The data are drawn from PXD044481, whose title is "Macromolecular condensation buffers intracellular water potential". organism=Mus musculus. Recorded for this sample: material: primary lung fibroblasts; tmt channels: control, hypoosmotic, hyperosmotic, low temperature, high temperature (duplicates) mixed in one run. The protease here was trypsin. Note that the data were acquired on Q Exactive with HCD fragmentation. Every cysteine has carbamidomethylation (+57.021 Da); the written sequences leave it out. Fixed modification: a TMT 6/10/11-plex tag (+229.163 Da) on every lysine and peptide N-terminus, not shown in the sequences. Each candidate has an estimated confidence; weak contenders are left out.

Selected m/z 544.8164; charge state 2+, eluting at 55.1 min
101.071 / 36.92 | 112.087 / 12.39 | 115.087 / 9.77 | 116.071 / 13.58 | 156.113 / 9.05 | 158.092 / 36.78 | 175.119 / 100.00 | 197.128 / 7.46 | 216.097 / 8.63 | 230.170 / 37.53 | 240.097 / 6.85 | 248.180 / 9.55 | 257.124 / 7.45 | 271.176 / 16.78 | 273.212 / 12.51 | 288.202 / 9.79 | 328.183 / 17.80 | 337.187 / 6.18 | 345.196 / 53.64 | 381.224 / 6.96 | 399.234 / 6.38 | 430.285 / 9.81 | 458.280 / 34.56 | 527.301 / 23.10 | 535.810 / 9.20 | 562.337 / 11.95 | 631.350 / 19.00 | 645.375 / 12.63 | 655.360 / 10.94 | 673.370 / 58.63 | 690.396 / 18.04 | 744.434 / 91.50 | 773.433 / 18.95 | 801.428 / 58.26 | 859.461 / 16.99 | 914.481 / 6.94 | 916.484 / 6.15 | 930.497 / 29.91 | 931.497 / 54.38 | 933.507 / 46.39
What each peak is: 175.119 y1 +R; 288.202 y2 +I; 631.350 y5 +SQQ; 744.434 y6 +L; 345.196 b1 +D; 458.280 b2 +L; 673.370 b4 +SQ; 801.428 b5 +Q; 158.092 y1-NH3; 271.176 y2-NH3; 399.234 y3-NH3; 527.301 b3-H2O; 655.360 b4-H2O; 430.285 a2; 645.375 a4; 773.433 a5; 535.810 precursor-H2O^2; 216.097 int. SQ; 257.124 int. QQ; 101.071 immonium Q; 112.087 immonium R-NH3; 230.170 intact tag
Top candidate: DLSQQIR - very likely, 95%
Chemical formula: C43[13C]4H82N13[15N]O15; Backbone bonds with an ion: 5 of 6; Organism: Mus musculus; Neutral mass: 1087.618 Da